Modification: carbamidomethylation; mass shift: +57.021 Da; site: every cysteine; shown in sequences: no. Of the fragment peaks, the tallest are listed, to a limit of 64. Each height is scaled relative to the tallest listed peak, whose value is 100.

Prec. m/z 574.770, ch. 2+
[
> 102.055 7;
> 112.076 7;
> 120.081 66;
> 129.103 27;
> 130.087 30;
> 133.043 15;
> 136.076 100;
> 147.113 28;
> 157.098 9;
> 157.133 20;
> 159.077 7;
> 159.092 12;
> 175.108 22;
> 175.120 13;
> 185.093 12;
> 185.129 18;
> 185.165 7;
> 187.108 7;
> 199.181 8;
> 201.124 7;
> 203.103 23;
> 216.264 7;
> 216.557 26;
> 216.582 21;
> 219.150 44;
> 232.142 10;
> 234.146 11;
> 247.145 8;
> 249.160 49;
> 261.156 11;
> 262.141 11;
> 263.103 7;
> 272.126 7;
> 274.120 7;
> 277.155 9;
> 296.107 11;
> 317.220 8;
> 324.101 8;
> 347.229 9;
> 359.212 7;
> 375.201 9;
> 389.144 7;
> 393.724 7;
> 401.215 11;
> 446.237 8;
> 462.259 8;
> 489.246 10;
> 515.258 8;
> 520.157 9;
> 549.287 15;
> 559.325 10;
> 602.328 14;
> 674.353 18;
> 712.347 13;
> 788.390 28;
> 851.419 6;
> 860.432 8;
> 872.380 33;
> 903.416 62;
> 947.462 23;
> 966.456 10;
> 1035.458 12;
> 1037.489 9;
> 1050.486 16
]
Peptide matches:
1. LYCYSSIDK [99%]
Formula: C51H77N11O17S
Intensity explained: 33%
Bond coverage: 7 of 8
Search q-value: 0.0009
Species: Mus musculus
Peptide ends: one end was not made by the enzyme
Residues whose order the peaks leave open: S6-I7
Peak labels: 136.076 (immonium Y); 249.160 (a2); 872.380 (y7); 130.087 (y1-NH3); 147.113 (y1); 129.103 (y1-H2O); 133.043 (immonium C(cam)); 549.287 (y5); 712.347 (y6); 1035.458 (y8); 262.141 (y2); 277.155 (b2); 462.259 (y4)

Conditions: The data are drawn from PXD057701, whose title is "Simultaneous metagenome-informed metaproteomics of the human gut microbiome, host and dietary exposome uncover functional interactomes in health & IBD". The study's record names Homo sapiens and Mus musculus. Digestion: trypsin. Fragmentation type: HCD.